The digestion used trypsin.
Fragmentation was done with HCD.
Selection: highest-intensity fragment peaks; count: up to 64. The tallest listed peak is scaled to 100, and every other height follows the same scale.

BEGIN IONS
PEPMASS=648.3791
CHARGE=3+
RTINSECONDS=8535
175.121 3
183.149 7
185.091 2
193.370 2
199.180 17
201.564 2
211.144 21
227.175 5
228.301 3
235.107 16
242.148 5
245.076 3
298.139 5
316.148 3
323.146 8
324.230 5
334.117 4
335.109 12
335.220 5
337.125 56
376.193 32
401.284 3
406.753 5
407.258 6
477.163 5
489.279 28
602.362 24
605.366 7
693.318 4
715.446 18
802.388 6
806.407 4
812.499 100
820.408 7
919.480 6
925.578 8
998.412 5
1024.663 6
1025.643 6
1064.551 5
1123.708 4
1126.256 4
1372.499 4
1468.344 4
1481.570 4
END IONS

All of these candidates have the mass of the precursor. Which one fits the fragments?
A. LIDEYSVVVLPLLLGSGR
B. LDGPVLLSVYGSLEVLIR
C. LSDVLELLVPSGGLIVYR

A, LIDEYSVVVLPLLLGSGR.

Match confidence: very high, 99%
Peak labels: 175.121 [y(1)] | 376.193 [y(4)] | 489.279 [y(5)] | 602.362 [y(6)] | 715.446 [y(7)] | 812.499 [y(8)] | 406.753 [y(8)++] | 925.578 [y(9)] | 1024.663 [y(10)] | 1123.708 [y(11)] | 227.175 [b(2)] | 820.408 [b(7)] | 919.480 [b(8)] | 802.388 [b(7)-H2O] | 199.180 [a(2)] | 183.149 [internal-LP-CO] | 211.144 [internal-LP] | 245.076 [internal-DE] | 324.230 [internal-LPL]